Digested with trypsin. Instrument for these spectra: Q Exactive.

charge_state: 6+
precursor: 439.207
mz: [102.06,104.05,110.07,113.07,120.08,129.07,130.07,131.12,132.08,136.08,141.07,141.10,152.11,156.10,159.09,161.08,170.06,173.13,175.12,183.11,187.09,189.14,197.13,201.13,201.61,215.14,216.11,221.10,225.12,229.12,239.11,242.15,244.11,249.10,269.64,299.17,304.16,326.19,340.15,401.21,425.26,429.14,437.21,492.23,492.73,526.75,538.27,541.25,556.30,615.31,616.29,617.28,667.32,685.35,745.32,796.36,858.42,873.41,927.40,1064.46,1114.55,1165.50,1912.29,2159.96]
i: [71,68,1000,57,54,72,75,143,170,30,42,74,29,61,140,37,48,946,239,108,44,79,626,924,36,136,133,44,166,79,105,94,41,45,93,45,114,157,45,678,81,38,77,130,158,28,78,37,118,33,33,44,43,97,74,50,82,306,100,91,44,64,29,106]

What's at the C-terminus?
R, that is, arginine.

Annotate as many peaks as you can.
175.12 = y1+, 304.16 = y2+, 401.21 = y3+, 538.27 = y4+, 269.64 = y4++, 667.32 = y5+, 796.36 = y6+, 927.40 = y7+, 1064.46 = y8+, 1165.50 = y9+, 2159.96 = y17+, 225.12 = b2-H2O+, 340.15 = b3-H2O+, 102.06 = a1+, 215.14 = a2+, 104.05 = Imm-M, 110.07 = Imm-H, 159.09 = Imm-W

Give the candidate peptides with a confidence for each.
* ELDLGWTRDELHTHMEEHPER 0.99

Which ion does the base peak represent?
That peak, m/z 110.07, is Imm-H: the immonium ion of histidine.

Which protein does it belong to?
Putative cysteine ligase BshC (bshC, P55342), residues 306 to 326.

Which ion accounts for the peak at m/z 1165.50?
The ion observed at m/z 1165.50 is y9+. It represents the last 9 residues (THMEEHPER), charge 1+.